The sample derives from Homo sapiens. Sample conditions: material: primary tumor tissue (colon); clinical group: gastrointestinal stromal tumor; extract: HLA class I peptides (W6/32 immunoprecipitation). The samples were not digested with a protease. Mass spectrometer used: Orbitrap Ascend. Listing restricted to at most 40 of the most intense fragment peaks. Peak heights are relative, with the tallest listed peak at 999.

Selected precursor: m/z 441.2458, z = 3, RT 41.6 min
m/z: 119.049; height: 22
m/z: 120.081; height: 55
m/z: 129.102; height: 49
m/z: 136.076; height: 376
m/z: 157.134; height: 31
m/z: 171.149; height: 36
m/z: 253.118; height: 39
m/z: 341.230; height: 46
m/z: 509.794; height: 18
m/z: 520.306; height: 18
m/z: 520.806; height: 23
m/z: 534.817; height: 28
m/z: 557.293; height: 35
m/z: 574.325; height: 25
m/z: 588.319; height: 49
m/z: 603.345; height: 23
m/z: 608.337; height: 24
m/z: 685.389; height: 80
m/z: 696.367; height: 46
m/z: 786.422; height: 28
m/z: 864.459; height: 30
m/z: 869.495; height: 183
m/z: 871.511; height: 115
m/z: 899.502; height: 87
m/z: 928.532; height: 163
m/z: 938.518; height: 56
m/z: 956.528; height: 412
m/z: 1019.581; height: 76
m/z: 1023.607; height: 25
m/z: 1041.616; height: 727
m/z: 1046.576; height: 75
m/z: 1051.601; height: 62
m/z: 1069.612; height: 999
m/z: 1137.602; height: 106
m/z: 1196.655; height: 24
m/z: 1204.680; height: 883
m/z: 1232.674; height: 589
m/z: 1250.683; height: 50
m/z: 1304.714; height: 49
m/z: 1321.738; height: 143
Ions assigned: [(136.076, "immonium Y"), (157.134, "a(2)+"), (253.118, "y(2)+"), (341.230, "b(3)+"), (696.367, "y(6)+"), (869.495, "b(8)+"), (928.532, "a(9)+"), (938.518, "b(9)-H2O+"), (956.528, "b(9)+"), (1041.616, "a(10)+"), (1051.601, "b(10)-H2O+"), (1069.612, "b(10)+"), (1137.602, "y(10)+"), (1204.680, "a(11)+"), (1232.674, "b(11)+"), (1250.683, "y(11)+")]
Proposed sequence: ALRPSTSRSLYA [firm]
Modifications: none | Chemical formula: C57H96N18O18 | Precursor error: +0.4 ppm | Matched intensity: 81% | Bonds covered: 8 of 11 | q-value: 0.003 | Protein match: Vimentin (VIM, P08670) | Organism: Homo sapiens | Residues whose order the peaks leave open: P4-T6, S7-R8